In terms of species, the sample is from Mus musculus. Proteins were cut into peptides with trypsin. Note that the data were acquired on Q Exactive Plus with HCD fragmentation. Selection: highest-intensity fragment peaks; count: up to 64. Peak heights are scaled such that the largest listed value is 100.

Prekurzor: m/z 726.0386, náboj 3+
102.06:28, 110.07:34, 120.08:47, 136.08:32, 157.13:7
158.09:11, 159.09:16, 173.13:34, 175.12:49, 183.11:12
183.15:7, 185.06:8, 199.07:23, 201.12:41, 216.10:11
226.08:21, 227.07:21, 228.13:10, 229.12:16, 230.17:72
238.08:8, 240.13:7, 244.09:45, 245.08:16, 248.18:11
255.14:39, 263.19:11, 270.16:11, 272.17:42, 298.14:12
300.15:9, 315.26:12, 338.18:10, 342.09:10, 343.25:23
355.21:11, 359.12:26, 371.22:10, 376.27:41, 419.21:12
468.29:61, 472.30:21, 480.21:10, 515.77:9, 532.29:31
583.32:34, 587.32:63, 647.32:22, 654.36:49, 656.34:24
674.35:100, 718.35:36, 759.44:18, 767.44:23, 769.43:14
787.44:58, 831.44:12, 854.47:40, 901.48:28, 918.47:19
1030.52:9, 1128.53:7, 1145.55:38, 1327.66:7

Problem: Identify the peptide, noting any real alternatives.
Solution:
1. [+229.1629]-IEDSINEDLSLADLM[+15.9949]PR - high

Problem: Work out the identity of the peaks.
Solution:
175.12  y(1)
272.17  y(2)
419.21  y(3)
532.29  y(4)
647.32  y(5)
718.35  y(6)
831.44  y(7)
918.47  y(8)
343.25  b(1)
472.30  b(2)
587.32  b(3)
674.35  b(4)
787.44  b(5)
901.48  b(6)
1030.52  b(7)
1145.55  b(8)
158.09  y(1)-NH3
255.14  y(2)-NH3
355.21  y(3)-CH4SO
468.29  y(4)-CH4SO
583.32  y(5)-CH4SO
654.36  y(6)-CH4SO
767.44  y(7)-CH4SO
854.47  y(8)-CH4SO
656.34  b(4)-H2O
769.43  b(5)-H2O
1128.53  b(8)-NH3
1327.66  b(10)-H2O
315.26  a(1)
759.44  a(5)
173.13  SI-CO internal
183.11  SI-H2O internal
201.12  SI internal
216.10  NE-CO internal
226.08  NE-H2O internal
227.07  ED-H2O internal
228.13  IN internal
229.12  DL internal
244.09  NE internal
245.08  ED internal
300.15  LAD internal
359.12  NED internal
102.06  imm(E)
230.17  intact tag

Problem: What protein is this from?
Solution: Exosome RNA helicase MTR4 (Mtrex, Q9CZU3), residues 80 to 96 (not unique: other genes encoding it, 1).

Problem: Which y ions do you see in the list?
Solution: y1, y2, y3, y4, y5, y6, y7 and y8.